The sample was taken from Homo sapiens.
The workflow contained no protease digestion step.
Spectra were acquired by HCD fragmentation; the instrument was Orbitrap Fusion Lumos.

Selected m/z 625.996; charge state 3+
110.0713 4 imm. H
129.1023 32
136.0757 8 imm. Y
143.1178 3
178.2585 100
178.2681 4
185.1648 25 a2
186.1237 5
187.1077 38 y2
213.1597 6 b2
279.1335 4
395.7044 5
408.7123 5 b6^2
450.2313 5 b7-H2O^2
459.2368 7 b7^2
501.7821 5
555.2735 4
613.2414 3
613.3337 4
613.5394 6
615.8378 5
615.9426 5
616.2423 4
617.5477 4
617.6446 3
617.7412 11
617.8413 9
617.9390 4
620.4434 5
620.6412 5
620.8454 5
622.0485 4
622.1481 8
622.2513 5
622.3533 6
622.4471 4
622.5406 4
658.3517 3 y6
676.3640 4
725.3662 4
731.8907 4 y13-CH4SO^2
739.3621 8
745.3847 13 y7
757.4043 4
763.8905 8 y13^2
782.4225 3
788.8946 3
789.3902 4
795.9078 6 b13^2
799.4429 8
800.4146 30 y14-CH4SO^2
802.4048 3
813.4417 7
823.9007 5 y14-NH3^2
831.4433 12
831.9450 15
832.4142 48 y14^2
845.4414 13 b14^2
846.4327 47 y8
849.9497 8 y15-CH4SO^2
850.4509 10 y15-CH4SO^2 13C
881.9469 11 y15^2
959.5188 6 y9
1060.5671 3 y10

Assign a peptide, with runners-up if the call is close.
IVHRYM[+15.9949]TITSERSVPA (0.99)

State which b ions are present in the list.
b2, b6, b7, b13 and b14.

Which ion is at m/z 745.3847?
m/z: 745.3847 | Ion: y7 | Description: the last 7 residues (SERSVPA), charge 1+